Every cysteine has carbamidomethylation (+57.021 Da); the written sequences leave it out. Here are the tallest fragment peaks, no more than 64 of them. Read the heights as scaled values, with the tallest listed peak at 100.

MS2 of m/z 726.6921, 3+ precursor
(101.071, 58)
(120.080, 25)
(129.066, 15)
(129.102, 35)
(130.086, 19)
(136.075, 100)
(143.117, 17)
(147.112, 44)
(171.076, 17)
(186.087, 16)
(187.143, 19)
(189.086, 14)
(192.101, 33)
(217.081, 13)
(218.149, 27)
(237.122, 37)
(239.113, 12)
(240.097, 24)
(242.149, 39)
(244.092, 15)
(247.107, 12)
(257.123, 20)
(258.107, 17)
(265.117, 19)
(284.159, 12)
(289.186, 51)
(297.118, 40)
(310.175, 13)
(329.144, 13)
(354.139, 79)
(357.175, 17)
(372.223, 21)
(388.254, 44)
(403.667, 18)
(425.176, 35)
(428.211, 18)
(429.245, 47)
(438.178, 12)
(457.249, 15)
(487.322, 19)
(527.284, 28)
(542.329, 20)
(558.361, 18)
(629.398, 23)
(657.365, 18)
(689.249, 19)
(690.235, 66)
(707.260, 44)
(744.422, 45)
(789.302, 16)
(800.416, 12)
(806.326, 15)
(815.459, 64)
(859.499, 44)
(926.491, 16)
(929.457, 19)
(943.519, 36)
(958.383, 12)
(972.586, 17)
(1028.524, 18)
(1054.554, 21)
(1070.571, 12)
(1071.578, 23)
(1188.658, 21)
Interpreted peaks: 101.071 = a1, 129.102 = y1-H2O, 130.086 = y1-NH3, 136.075 = Y immonium, 147.112 = y1, 171.076 = ST-H2O internal, 186.087 = NA internal, 189.086 = ST internal, 218.149 = y2, 242.149 = LQ internal, 244.092 = b2, 257.123 = QQ internal, 258.107 = ADA internal, 289.186 = y3, 329.144 = ADAA internal, 357.175 = DAAV internal, 388.254 = y4, 487.322 = y5, 527.284 = y11-H2O^2, 558.361 = y6, 629.398 = y7, 689.249 = b6-H2O, 690.235 = b6-NH3, 707.260 = b6, 744.422 = y8, 789.302 = b7-NH3, 806.326 = b7, 815.459 = y9, 926.491 = y10-NH3, 943.519 = y10, 1054.554 = y11-NH3, 1071.578 = y11
Sequences that fit: {"QDYDNAVSTLQQADAAVVAAK": "very high"}
Calculated monoisotopic mass: 2177.0600 Da
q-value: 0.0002
Precursor neutral mass: 2177.054 Da

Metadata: The sample was digested using trypsin. The mass spectrometer used was Q Exactive HF, with HCD as the fragmentation method.